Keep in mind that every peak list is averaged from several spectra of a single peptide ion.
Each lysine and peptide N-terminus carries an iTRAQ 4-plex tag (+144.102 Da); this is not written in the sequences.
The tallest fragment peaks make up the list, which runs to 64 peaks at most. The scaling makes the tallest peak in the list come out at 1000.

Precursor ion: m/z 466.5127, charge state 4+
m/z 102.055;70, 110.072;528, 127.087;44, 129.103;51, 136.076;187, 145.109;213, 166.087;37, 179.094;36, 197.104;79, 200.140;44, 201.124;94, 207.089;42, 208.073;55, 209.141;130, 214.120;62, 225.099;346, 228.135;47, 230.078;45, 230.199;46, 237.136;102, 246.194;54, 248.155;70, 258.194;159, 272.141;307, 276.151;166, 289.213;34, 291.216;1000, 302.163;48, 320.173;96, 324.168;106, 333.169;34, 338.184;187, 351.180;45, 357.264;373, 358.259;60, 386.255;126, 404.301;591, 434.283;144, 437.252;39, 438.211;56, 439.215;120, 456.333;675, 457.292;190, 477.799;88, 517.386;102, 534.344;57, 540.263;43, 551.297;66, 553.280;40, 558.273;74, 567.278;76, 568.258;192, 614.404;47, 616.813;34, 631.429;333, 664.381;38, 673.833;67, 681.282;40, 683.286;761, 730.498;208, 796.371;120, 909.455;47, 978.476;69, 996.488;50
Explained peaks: y1 at 291.216, y2 at 404.301, y3 at 517.386, y4 at 631.429, y5 at 730.498, y6++ at 434.283, y7++ at 477.799, y8++ at 534.344, b1 at 276.151, b2 at 439.215, b3 at 568.258, b4 at 683.286, b5 at 796.371, b6 at 909.455, b7 at 996.488, b8++ at 567.278, b9++ at 616.813, b10++ at 673.833, y4-NH3 at 614.404, b7-H2O at 978.476, b8-H2O++ at 558.273, a1 at 248.155, a3 at 540.263, internal-SH-CO at 197.104, internal-NI-CO at 200.140, internal-LS at 201.124, internal-SH-H2O at 207.089, internal-HV-CO at 209.141, internal-VN at 214.120, internal-SH at 225.099, internal-NI at 228.135, internal-HV at 237.136, internal-LSH-H2O at 320.173, internal-SHV at 324.168, internal-LSH at 338.184, internal-HVN at 351.180, internal-LSHV at 437.252, internal-SHVN at 438.211, E immonium at 102.055, H immonium at 110.072, Y immonium at 136.076, tag ion at 145.109
Ranked matches: {"MYEDILSHVNILK": "99%"}
Calculated monoisotopic mass: 1862.0215 Da | Backbone bonds with an ion: 12 of 12 | Stretches of unproven order: none

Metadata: Sample organism: Plasmodium falciparum. Frag. method: HCD.